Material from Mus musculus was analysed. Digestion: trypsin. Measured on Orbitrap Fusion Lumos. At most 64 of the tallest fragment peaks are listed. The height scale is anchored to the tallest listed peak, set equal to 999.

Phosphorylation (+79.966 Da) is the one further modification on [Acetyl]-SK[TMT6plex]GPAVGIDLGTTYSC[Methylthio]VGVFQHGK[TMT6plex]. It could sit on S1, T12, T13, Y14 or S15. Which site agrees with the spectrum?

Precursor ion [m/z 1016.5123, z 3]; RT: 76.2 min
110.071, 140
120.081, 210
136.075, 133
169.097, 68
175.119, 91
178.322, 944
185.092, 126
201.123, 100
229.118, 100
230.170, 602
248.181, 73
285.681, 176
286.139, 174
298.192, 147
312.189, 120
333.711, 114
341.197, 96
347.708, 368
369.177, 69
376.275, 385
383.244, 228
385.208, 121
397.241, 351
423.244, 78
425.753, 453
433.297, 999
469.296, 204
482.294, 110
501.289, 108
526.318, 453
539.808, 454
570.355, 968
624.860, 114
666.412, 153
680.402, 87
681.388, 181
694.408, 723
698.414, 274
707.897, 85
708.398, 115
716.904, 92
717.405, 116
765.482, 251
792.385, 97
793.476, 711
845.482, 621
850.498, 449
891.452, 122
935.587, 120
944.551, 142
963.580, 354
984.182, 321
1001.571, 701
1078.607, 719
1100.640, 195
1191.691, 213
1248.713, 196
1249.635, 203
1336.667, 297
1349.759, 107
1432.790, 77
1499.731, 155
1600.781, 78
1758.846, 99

S1, not T12, is consistent with b6 at 891.452 and y14 at 1758.846. Take b5 at 792.385, b6 at 891.452 and y14 at 1758.846: this evidence fits S1 and not T13. There is a fit between b6 at 891.452, y11 at 1499.731 and y14 at 1758.846 and S1, and none between b6 at 891.452, y11 at 1499.731 and y14 at 1758.846 and Y14. Position of the modification: S1. Written out: [Acetyl]-S[Phospho]K[TMT6plex]GPAVGIDLGTTYSC[Methylthio]VGVFQHGK[TMT6plex].

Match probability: 0.99
Ion assignments:
m/z 110.071: imm(H)
m/z 120.081: imm(F)
m/z 136.075: imm(Y)
m/z 169.097: int(PA)
m/z 201.123: int(ID-CO)
m/z 229.118: int(ID)
m/z 230.170: intact tag
m/z 285.681: y3^2
m/z 286.139: int(GID)
m/z 312.189: b4-H3PO4^2
m/z 341.197: y4-NH3^2
m/z 347.708: b5-H3PO4^2
m/z 376.275: y1
m/z 385.208: int(VGID)
m/z 397.241: b6-H3PO4^2
m/z 423.244: y5^2
m/z 425.753: b7-H3PO4^2
m/z 433.297: y2
m/z 469.296: b2-H3PO4
m/z 482.294: b8-H3PO4^2
m/z 501.289: y7^2
m/z 526.318: b3-H3PO4
m/z 539.808: b9-H3PO4^2
m/z 570.355: y3
m/z 624.860: b11-H3PO4^2
m/z 680.402: y4-H2O
m/z 681.388: y4-NH3
m/z 694.408: b5-H3PO4
m/z 698.414: y4
m/z 792.385: b5
m/z 793.476: b6-H3PO4
m/z 845.482: y5
m/z 850.498: b7-H3PO4
m/z 891.452: b6
m/z 944.551: y6
m/z 963.580: b8-H3PO4
m/z 1001.571: y7
m/z 1078.607: b9-H3PO4
m/z 1100.640: y8
m/z 1191.691: b10-H3PO4
m/z 1248.713: b11-H3PO4
m/z 1249.635: y9
m/z 1336.667: y10
m/z 1349.759: b12-H3PO4
m/z 1499.731: y11
m/z 1600.781: y12
m/z 1758.846: y14